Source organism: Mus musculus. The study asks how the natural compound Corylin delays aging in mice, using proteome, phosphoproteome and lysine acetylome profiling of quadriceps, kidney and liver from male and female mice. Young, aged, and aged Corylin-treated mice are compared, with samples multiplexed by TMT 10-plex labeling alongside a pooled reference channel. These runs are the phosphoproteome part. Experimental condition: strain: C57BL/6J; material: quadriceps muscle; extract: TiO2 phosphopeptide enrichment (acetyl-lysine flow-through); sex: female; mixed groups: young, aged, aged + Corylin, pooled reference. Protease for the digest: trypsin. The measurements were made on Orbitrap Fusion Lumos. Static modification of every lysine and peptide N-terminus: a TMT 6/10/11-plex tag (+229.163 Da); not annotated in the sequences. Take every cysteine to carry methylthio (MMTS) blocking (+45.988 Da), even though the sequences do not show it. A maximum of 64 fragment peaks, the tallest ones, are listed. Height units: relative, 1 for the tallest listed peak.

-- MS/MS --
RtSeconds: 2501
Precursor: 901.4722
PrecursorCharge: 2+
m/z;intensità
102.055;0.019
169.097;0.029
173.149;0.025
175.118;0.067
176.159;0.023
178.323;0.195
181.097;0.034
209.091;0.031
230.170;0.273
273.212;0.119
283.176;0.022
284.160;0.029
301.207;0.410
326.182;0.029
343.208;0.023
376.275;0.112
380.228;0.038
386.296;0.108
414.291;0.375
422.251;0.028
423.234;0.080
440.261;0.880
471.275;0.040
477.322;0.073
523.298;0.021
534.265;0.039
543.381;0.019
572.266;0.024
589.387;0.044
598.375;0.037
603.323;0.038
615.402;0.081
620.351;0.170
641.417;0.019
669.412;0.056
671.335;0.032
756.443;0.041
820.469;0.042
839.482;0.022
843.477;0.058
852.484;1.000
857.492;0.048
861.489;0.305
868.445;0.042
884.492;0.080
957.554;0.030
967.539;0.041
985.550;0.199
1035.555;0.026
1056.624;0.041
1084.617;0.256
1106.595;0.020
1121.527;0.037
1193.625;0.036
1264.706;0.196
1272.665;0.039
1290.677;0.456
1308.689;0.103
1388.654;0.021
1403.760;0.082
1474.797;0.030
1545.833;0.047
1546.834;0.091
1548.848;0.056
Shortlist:
#1 ALPSASTQVPT[Phospho]PPAR 0.99
Elemental formula: C73[13C]4H130N20[15N]O26P
Theoretical neutral mass: 1800.9338 Da
Error: -2.2 ppm
From protein: Alpha-protein kinase 3 (Alpk3, Q924C5)
Protein positions: 535-549
Precursor neutral mass: 1800.930 Da
What each peak is: [(175.118, "y(1)"), (343.208, "y(3)"), (440.261, "y(4)"), (1388.654, "y(13)"), (301.207, "b(1)"), (414.291, "b(2)"), (598.375, "b(4)"), (669.412, "b(5)"), (756.443, "b(6)"), (857.492, "b(7)"), (985.550, "b(8)"), (1084.617, "b(9)"), (326.182, "y(3)-NH3"), (422.251, "y(4)-H2O"), (423.234, "y(4)-NH3"), (523.298, "y(5)-H3PO4"), (620.351, "y(6)-H3PO4"), (1035.555, "y(10)-H3PO4"), (1106.595, "y(11)-H3PO4"), (1193.625, "y(12)-H3PO4"), (1290.677, "y(13)-H3PO4"), (1403.760, "y(14)-H3PO4"), (839.482, "b(7)-H2O"), (967.539, "b(8)-H2O"), (1264.706, "b(11)-H3PO4"), (273.212, "a(1)"), (386.296, "a(2)"), (641.417, "a(5)"), (957.554, "a(8)"), (1056.624, "a(9)"), (852.484, "prec-H3PO4++"), (169.097, "PA internal"), (572.266, "PSASTQ internal"), (230.170, "intact tag")]